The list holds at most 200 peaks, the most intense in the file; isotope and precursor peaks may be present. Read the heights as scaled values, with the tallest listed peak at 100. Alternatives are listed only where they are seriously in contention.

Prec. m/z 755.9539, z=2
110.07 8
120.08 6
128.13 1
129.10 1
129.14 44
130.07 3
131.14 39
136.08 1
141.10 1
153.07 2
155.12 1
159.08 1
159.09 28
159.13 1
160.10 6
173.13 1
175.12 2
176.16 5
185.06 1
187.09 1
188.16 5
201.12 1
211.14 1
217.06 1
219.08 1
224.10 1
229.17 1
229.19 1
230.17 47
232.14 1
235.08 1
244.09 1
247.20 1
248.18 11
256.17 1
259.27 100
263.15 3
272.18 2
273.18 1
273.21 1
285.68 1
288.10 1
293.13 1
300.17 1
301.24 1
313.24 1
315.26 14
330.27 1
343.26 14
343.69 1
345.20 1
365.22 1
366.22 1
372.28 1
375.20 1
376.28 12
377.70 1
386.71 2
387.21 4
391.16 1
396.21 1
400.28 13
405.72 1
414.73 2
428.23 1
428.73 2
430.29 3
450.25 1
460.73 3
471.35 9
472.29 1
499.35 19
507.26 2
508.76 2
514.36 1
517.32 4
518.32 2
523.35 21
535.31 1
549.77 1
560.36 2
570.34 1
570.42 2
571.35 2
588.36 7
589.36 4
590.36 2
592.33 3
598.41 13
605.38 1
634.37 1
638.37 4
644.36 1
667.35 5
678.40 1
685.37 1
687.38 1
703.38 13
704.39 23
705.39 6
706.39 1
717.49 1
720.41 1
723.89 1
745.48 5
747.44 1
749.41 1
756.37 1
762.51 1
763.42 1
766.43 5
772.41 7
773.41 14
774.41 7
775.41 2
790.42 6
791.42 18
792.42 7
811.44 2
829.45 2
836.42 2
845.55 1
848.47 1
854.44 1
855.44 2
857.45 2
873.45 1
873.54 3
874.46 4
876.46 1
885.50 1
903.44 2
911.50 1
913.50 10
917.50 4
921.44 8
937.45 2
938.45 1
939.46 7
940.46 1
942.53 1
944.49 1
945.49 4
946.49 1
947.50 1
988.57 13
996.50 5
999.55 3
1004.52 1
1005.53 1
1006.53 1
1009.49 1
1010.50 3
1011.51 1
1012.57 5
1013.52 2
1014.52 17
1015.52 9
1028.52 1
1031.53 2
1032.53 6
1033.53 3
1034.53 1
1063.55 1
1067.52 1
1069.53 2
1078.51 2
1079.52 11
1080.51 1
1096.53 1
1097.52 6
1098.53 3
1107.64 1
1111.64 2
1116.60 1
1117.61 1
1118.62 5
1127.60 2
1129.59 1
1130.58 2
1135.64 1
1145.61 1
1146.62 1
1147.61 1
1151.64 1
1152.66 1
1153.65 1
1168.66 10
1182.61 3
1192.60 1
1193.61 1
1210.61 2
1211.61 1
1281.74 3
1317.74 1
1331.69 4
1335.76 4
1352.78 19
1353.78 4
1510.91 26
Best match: (+229.16)-IGVVFQDFK(+229.16) - 0.99
Modifications: a TMT 6/10/11-plex tag on the N-terminus and a TMT 6/10/11-plex tag on K9
Chemical formula: C67[13C]8H117N13[15N]2O17
Theoretical neutral mass: 1509.8961 Da
Precursor error: -1.9 ppm
Cleavages seen: 8 of 8
Source protein: Cell division ATP-binding protein FtsE (ftsE, O34814)
Position in protein: 81-89
Neutral mass: 1509.893 Da
Residues the ladder does not order: none
Explained peaks: 376.28 (y1), 523.35 (y2), 638.37 (y3), 766.43 (y4), 913.50 (y5), 1012.57 (y6), 1111.64 (y7), 1168.66 (y8), 343.26 (b1), 400.28 (b2), 499.35 (b3), 598.41 (b4), 745.48 (b5), 873.54 (b6), 988.57 (b7), 1135.64 (b8), 749.41 (y4-NH3), 375.20 (y4-NH3(2+)), 1151.64 (y8-NH3), 1118.62 (b8-NH3), 315.26 (a1), 372.28 (a2), 471.35 (a3), 570.42 (a4), 717.49 (a5), 845.55 (a6), 1107.64 (a8), 747.44 (precursor-NH3(2+)), 1510.91 (precursor), 256.17 (int. GVV), 391.16 (int. FQD), 120.08 (immonium F), 230.17 (whole tag), 128.13 (reporter), 129.14 (reporter), 131.14 (reporter)

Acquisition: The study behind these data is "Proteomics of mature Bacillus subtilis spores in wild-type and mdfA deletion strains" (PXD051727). Material from Bacillus subtilis PY79 was analysed. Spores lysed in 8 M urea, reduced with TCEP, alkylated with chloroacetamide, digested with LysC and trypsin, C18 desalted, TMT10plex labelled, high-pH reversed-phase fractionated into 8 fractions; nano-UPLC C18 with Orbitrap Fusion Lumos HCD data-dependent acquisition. Recorded for this sample: strain: PY79; material: mature spores; extract: high pH reversed-phase peptide fraction; fraction: 7. Proteins were digested with trypsin.